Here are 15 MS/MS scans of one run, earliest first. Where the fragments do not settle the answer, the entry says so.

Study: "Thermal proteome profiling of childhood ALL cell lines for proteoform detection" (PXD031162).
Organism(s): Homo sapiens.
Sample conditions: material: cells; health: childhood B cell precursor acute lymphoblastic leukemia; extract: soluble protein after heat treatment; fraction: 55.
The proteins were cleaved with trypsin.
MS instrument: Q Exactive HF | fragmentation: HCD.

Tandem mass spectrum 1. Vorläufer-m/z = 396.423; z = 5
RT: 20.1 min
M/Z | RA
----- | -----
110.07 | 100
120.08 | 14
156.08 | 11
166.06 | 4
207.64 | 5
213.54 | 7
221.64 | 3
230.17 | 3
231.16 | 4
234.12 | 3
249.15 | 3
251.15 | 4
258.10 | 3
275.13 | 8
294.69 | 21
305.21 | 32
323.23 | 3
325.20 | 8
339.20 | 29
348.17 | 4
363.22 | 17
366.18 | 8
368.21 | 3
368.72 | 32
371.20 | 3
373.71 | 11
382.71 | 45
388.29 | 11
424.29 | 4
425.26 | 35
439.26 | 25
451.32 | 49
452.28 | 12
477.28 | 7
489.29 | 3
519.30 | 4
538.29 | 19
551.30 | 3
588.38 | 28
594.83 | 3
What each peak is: 110.07 = Imm-H, 231.16 = b1++, 251.15 = IH internal, 275.13 = HH internal, 294.69 = y2++, 305.21 = intact tag, 339.20 = b3++, 363.22 = y3++, 366.18 = DIH internal, 373.71 = b4-H2O++, 382.71 = b4++, 439.26 = b5++, 451.32 = y1+, 477.28 = y5++, 588.38 = y2+
Leading candidate: [TMTpro]-RSESLM[Oxidation]DIHHK[TMTpro] as its M+1 isotope
Confidence: very high

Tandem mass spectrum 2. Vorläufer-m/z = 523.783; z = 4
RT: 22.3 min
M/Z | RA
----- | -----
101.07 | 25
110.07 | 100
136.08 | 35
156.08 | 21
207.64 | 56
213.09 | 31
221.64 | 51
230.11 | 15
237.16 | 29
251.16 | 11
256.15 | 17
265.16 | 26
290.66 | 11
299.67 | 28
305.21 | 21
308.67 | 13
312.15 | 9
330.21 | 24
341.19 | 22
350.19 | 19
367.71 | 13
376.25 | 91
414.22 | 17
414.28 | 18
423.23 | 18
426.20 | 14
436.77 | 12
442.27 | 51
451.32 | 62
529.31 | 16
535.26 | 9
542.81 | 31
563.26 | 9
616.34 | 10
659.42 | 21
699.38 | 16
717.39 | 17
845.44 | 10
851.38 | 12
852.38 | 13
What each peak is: 101.07 = Imm-Q, 110.07 = Imm-H, 136.08 = Imm-Y, 213.09 = PD internal, 221.64 = b1++, 230.11 = TQ internal, 256.15 = b2-H2O++, 265.16 = b2++, 299.67 = b3-H2O++, 305.21 = intact tag, 308.67 = b3++, 312.15 = PDV internal, 330.21 = y3++, 350.19 = b4-H2O++, 414.22 = b5-H2O++, 414.28 = a1+, 423.23 = b5++, 426.20 = PDVN internal, 436.77 = y5++, 442.27 = b1+, 451.32 = y1+, 529.31 = b2+, 542.81 = y7++, 563.26 = PDVNH internal, 616.34 = b3+, 659.42 = y3+, 699.38 = b4-H2O+, 717.39 = b4+, 845.44 = b5+
Leading candidate: [TMTpro]-HSSTQYPDVNHAK[TMTpro]
Confidence: very high

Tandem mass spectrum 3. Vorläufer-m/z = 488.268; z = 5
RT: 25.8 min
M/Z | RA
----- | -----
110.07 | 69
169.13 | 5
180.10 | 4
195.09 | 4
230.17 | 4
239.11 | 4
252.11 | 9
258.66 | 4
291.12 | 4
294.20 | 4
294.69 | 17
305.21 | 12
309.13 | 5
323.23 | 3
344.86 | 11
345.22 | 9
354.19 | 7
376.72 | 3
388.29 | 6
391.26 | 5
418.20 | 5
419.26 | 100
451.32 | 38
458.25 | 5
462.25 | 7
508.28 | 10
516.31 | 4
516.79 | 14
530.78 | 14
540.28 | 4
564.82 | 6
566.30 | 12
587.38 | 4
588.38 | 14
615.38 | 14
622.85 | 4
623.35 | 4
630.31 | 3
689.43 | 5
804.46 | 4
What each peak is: 110.07 = Imm-H, 195.09 = GH internal, 239.11 = TH internal, 252.11 = HN internal, 294.69 = y2++, 305.21 = intact tag, 309.13 = HNG internal, 345.22 = y3++, 354.19 = b7+++, 376.72 = b4++, 391.26 = a1+, 419.26 = b1+, 451.32 = y1+, 458.25 = y5-NH3++, 462.25 = b6++, 508.28 = y6-CH4SO++, 516.31 = b2+, 530.78 = b7++, 540.28 = y6++, 566.30 = b8++, 587.38 = a3+, 588.38 = y2+, 615.38 = b3+, 622.85 = b9++, 623.35 = b9++ 13C, 689.43 = y3+, 804.46 = y4+
Leading candidate: [TMTpro]-NPVHNGHALLM[Oxidation]QDTHK[TMTpro] as its M+1 isotope
Confidence: very high

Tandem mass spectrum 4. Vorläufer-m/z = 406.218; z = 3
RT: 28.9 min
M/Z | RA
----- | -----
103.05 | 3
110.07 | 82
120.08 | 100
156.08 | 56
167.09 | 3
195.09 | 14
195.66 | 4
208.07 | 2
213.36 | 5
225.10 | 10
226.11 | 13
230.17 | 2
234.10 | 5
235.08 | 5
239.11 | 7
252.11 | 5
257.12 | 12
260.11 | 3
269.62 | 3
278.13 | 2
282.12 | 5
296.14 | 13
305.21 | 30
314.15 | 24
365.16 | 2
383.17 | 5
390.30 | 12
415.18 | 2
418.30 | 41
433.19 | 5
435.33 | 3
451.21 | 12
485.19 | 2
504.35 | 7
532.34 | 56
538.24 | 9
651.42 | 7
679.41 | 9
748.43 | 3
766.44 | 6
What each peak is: 110.07 = Imm-H, 120.08 = Imm-F, 156.08 = y1+, 167.09 = HG-CO internal, 195.09 = HG internal, 225.10 = SH internal, 226.11 = y4++, 239.11 = y2-H2O+, 257.12 = y2+, 269.62 = y5++, 282.12 = SHG internal, 296.14 = y3-H2O+, 305.21 = intact tag, 314.15 = y3+, 383.17 = SHGT internal, 390.30 = a1+, 418.30 = b1+, 433.19 = y4-H2O+, 451.21 = y4+, 504.35 = a2+, 532.34 = b2+, 538.24 = y5+, 651.42 = a3+, 679.41 = b3+, 748.43 = b4-H2O+, 766.44 = b4+
Leading candidate: [TMTpro]-LNFSHGTH
Confidence: very high

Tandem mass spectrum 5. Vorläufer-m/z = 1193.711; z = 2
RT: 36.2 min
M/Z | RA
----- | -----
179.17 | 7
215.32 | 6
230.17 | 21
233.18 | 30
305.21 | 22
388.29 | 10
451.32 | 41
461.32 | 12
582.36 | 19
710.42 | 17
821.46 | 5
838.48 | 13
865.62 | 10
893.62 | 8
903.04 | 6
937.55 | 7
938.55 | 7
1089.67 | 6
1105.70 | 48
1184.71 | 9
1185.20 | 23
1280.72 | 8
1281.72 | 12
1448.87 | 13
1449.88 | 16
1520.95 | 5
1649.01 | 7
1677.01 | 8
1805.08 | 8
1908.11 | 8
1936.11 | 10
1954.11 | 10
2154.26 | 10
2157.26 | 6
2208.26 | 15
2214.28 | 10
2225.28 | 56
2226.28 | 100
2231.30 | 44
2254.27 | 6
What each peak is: 305.21 = intact tag, 451.32 = y1+, 461.32 = b1+, 582.36 = y2+, 710.42 = y3+, 821.46 = y4-NH3+, 838.48 = y4+, 865.62 = a2+, 893.62 = b2+, 937.55 = y5+, 938.55 = y5+ 13C, 1105.70 = b4+, 1280.72 = y8+, 1281.72 = y8+ 13C, 1448.87 = b7+, 1449.88 = b7+ 13C
Leading candidate: [TMTpro]-RK[TMTpro]PDTIEVQQMK[TMTpro] as its M+1 isotope
Confidence: very high

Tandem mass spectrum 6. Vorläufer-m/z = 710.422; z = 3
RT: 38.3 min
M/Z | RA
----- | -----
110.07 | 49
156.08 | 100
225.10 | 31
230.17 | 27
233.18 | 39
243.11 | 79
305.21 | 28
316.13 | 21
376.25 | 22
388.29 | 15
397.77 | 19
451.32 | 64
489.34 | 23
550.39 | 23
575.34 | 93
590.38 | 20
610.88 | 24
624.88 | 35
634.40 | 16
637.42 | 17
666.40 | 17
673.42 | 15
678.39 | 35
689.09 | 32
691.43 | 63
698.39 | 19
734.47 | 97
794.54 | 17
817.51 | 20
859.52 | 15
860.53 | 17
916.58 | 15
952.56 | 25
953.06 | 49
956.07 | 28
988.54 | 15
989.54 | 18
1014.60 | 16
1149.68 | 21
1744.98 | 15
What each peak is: 305.21 = intact tag, 397.77 = b2++, 451.32 = y1+, 550.39 = y2+, 575.34 = b5++, 624.88 = b6++, 637.42 = y3+, 673.42 = K[TMTpro]PE[Methyl] internal, 689.09 = precursor-CH4SO+++, 698.39 = b7++, 734.47 = y4+, 794.54 = b2+, 817.51 = y5-CH4SO+, 916.58 = y6-CH4SO+, 1149.68 = b5+
Leading candidate: [TMTpro]-GK[TMTpro]PE[Methyl]DVM[Oxidation]PSVK[TMTpro]
Confidence: low
Other candidates: [TMTpro]-GK[TMTpro]PED[Methyl]VM[Oxidation]PSVK[TMTpro] (very low)

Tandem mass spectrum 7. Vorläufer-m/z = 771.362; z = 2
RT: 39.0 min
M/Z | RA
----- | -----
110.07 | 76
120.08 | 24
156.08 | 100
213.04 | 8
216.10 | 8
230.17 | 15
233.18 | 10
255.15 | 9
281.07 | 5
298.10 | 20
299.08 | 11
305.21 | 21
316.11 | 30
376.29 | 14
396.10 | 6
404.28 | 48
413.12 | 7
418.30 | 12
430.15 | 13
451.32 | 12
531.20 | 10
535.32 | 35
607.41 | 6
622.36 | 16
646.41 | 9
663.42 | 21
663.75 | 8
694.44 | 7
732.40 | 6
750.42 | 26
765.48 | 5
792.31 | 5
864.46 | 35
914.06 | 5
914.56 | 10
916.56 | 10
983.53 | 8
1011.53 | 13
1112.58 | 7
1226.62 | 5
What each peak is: 110.07 = Imm-H, 120.08 = Imm-F, 156.08 = y1+, 216.10 = SQ internal, 298.10 = y2-H2O+, 305.21 = intact tag, 316.11 = y2+, 376.29 = a1+, 404.28 = b1+, 413.12 = y3-NH3+, 430.15 = y3+, 531.20 = y4+, 535.32 = b2+, 622.36 = b3+, 732.40 = b4-H2O+, 750.42 = b4+, 792.31 = y6+, 864.46 = b5+, 983.53 = a6+, 1011.53 = b6+, 1112.58 = b7+, 1226.62 = b8+
Leading candidate: [TMTpro]-VMSQNFTNC[Carbamidomethyl]H
Confidence: very high

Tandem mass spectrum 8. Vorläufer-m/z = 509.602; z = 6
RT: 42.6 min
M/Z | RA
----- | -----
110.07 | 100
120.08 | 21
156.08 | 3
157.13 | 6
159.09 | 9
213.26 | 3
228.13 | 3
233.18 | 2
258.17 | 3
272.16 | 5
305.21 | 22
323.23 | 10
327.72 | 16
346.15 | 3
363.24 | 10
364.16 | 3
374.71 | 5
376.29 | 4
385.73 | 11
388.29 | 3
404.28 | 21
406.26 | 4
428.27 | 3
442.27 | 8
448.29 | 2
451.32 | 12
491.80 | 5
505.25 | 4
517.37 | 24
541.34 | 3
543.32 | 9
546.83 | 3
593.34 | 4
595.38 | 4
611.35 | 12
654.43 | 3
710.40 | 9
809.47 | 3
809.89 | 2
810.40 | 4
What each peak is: 110.07 = Imm-H, 120.08 = Imm-F, 159.09 = Imm-W, 305.21 = intact tag, 327.72 = b3++, 346.15 = HPE-H2O internal, 363.24 = b4++, 364.16 = HPE internal, 374.71 = y3++, 376.29 = a1+, 404.28 = b1+, 448.29 = b6++, 451.32 = y1+, 505.25 = y5++, 517.37 = b2+, 546.83 = b8-H2O++, 593.34 = y2-H2O+, 611.35 = y2+, 654.43 = b3+, 809.89 = y10++, 810.40 = y10++ 13C
Leading candidate: [TMTpro]-VIHALGQSWHPEHFVC[Carbamidomethyl]THC[Carbamidomethyl]K[TMTpro] as its M+1 isotope
Confidence: very high

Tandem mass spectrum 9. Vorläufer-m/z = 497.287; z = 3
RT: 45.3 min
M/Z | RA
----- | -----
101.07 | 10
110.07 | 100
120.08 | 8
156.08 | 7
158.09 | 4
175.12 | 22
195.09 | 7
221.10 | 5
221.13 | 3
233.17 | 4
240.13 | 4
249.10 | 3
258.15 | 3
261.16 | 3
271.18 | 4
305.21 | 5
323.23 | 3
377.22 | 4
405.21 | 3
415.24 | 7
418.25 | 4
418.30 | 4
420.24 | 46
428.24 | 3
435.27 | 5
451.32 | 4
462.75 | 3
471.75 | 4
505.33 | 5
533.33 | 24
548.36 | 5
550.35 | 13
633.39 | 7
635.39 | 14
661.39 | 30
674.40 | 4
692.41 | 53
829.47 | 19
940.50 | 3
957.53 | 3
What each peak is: 101.07 = Imm-Q, 110.07 = Imm-H, 120.08 = Imm-F, 158.09 = y1-NH3+, 175.12 = y1+, 195.09 = HG internal, 233.17 = LF-CO internal, 240.13 = GSL-H2O internal, 258.15 = GSL internal, 261.16 = LF internal, 271.18 = y2-NH3+, 305.21 = intact tag, 405.21 = GSLF internal, 415.24 = y7++, 418.25 = y3-NH3+, 420.24 = b1+, 428.24 = b5++, 435.27 = y3+, 462.75 = b6-H2O++, 471.75 = b6++, 505.33 = a2+, 533.33 = b2+, 548.36 = y4+, 633.39 = a3+, 635.39 = y5+, 661.39 = b3+, 674.40 = y6-H2O+, 692.41 = y6+, 829.47 = y7+, 940.50 = y8-NH3+, 957.53 = y8+
Leading candidate: [TMTpro]-DLQHGSLFLR
Confidence: very high

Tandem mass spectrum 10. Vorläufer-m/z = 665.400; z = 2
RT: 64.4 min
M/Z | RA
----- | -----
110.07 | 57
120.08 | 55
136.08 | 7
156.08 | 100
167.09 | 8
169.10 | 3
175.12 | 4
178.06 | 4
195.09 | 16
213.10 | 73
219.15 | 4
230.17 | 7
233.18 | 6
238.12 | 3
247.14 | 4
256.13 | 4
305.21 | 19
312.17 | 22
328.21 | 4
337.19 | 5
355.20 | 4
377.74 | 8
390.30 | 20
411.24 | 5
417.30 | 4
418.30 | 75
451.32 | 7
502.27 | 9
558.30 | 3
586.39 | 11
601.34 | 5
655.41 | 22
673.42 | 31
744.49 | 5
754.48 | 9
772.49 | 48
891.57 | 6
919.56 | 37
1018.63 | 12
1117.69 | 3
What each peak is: 110.07 = Imm-H, 120.08 = Imm-F, 156.08 = y1+, 169.10 = PA internal, 195.09 = y2-H2O+, 213.10 = y2+, 219.15 = VF-CO internal, 238.12 = PAS-H2O internal, 247.14 = VF internal, 256.13 = PAS internal, 305.21 = intact tag, 312.17 = y3+, 355.20 = PASV internal, 390.30 = a1+, 411.24 = y4+, 418.30 = b1+, 502.27 = PASVF internal, 558.30 = y5+, 586.39 = b3+, 601.34 = PASVFV internal, 655.41 = b4-H2O+, 673.42 = b4+, 744.49 = a5+, 754.48 = b5-H2O+, 772.49 = b5+, 891.57 = a6+, 919.56 = b6+, 1018.63 = b7+, 1117.69 = b8+
Leading candidate: [TMTpro]-LPASVFVVGH
Confidence: very high

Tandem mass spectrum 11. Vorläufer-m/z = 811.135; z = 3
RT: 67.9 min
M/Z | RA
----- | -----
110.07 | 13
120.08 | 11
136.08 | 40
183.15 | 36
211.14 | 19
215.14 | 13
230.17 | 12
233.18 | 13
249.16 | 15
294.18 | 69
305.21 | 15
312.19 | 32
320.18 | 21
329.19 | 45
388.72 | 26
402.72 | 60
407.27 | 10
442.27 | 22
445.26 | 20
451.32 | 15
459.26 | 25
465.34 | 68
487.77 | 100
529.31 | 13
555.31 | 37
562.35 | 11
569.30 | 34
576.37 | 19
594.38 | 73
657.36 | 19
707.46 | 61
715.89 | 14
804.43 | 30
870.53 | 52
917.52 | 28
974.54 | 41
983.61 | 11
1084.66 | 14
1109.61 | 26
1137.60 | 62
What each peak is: 110.07 = Imm-H, 120.08 = Imm-F, 136.08 = Imm-Y, 183.15 = PI-CO internal, 211.14 = PI internal, 215.14 = IT internal, 294.18 = PIT-H2O internal, 305.21 = intact tag, 312.19 = PIT internal, 320.18 = b3-H2O++, 329.19 = b3++, 402.72 = b4++, 442.27 = b1+, 451.32 = y1+, 459.26 = b5++, 487.77 = b6++, 529.31 = b2+, 569.30 = b7++, 576.37 = y2-H2O+, 594.38 = y2+, 657.36 = b3+, 707.46 = y3+, 715.89 = b10-H2O++, 804.43 = b4+, 870.53 = y4+, 917.52 = b5+, 974.54 = b6+, 983.61 = y5+, 1084.66 = y6+, 1109.61 = a7+, 1137.60 = b7+
Leading candidate: [TMTpro]-HSQFIGYPITLYLE[Methyl]K[TMTpro]
Confidence: moderate
Other candidates: [TMTpro]-HSQFLGYPITLYLE[Methyl]K[TMTpro] (very low)

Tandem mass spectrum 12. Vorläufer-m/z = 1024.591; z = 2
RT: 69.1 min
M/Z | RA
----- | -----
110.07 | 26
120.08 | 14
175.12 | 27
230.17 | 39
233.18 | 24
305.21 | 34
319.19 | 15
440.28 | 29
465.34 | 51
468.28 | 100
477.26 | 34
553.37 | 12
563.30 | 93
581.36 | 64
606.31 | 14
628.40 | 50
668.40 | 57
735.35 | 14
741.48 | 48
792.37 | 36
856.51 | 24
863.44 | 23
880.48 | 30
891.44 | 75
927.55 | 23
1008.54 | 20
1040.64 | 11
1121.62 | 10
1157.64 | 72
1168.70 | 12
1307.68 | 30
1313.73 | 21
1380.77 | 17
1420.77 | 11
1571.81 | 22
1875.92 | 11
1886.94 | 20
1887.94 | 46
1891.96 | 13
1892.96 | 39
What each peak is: -
Leading candidate: unidentified

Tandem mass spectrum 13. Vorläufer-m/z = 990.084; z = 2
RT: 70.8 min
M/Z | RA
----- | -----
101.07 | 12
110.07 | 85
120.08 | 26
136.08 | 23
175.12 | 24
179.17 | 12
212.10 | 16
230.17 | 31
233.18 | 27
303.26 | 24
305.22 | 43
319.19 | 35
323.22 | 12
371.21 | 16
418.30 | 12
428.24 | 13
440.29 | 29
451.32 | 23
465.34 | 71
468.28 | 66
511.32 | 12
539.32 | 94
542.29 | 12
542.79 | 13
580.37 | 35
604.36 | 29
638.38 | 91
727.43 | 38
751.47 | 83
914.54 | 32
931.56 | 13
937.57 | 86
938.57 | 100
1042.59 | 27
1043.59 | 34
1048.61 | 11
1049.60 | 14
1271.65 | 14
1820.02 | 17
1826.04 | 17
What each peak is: -
Leading candidate: no reliable match

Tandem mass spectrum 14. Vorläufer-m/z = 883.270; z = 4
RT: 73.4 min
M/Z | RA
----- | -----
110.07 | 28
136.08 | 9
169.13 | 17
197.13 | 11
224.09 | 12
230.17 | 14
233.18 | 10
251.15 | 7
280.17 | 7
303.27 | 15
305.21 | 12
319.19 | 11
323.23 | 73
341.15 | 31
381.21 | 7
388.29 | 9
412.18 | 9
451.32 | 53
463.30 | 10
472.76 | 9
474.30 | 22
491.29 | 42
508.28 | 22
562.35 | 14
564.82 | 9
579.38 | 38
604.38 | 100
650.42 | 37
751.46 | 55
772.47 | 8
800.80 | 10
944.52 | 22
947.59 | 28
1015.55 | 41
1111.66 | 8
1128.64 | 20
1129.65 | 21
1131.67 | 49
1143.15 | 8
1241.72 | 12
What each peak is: 110.07 = Imm-H, 136.08 = Imm-Y, 305.21 = intact tag, 341.15 = PAGD internal, 381.21 = PSPV internal, 412.18 = PAGDA internal, 463.30 = a1+, 491.29 = b1+, 604.38 = b2+, 772.47 = b4+, 800.80 = y18+++, 944.52 = b6+, 1015.55 = b7+, 1128.64 = b8+, 1129.65 = b8+ 13C, 1241.72 = b9+
Leading candidate: [TMTpro]-WLPAGDALLQMITIHLPSPVTAQK[TMTpro]YR as its M+2 isotope
Confidence: high

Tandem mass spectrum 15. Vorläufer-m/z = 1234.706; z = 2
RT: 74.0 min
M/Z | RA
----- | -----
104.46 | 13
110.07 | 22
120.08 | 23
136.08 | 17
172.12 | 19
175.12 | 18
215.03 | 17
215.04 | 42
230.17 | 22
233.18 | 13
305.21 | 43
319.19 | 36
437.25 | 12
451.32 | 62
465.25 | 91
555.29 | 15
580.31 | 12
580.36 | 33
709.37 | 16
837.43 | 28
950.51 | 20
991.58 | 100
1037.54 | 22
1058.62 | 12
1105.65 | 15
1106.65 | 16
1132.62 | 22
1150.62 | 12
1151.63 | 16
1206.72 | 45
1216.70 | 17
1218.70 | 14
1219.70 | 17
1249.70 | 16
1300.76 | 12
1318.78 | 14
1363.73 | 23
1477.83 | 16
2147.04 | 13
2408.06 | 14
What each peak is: 120.08 = Imm-F, 305.21 = intact tag, 437.25 = a1+, 451.32 = y1+, 465.25 = b1+, 580.36 = y2+, 709.37 = b3+, 837.43 = b5+, 950.51 = b6+, 991.58 = y6+, 1037.54 = b7+, 1132.62 = b8-H2O+, 1150.62 = b8+, 1151.63 = b8+ 13C, 1218.70 = y8+, 1219.70 = y8+ 13C, 1249.70 = b9+, 1300.76 = y9-NH3+, 1363.73 = b10+
Leading candidate: [TMTpro]-C[Carbamidomethyl]PFGALSIVNLPSNLEK[TMTpro] as its M+1 isotope
Confidence: very high